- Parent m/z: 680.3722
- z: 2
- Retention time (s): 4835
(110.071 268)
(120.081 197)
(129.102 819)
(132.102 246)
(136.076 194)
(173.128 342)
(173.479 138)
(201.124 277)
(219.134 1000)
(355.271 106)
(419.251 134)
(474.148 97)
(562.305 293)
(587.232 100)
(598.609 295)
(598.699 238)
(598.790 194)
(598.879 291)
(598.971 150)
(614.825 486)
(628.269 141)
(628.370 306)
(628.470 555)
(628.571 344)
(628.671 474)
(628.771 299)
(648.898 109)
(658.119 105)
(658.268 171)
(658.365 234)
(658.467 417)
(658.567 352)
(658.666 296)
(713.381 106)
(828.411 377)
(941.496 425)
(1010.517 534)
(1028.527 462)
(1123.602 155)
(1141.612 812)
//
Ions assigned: 132.102 -> y1+ +L | 219.134 -> y2+ +S | 419.251 -> y4+ +SI | 355.271 -> b3+ +KLI | 713.381 -> b6+ +DDQ | 828.411 -> b7+ +D | 941.496 -> b8+ +I | 1028.527 -> b9+ +S | 1141.612 -> b10+ +I | 614.825 -> b11++ +S | 201.124 -> y2-H2O+ | 1010.517 -> b9-H2O+ | 1123.602 -> b10-H2O+ | 562.305 -> b10-H2O++ | 474.148 -> internal DDQD
Best match: KLIDDQDISISL
Certainty: 99%
Molecular formula: C59H102N14O22
Calculated mass: 1358.7293 Da
Intensity explained: 44%
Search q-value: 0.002
Protein: Spatacsin (SPG11, Q96JI7)
Location: 140-151
Precursor neutral mass: 1358.730 Da
Order not fixed by the main ion series: K1-I3, D4-Q6

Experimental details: The sample analysed here came from Homo sapiens. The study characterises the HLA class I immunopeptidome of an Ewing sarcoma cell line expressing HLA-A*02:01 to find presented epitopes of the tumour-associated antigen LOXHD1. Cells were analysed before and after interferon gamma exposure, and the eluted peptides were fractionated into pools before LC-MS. Experimental condition: run type: fraction series; strain: SK-N-MC expressing HLA-A*02:01; material: cells; health: Ewing sarcoma; treatment: interferon gamma; dose: 100 IU/mL; time: 24 h; extract: HLA class I peptides (bb7.2 immunoprecipitation); fraction: 5. Note that the peptides were measured with no protease digestion. Acquisition: HCD on Orbitrap Fusion.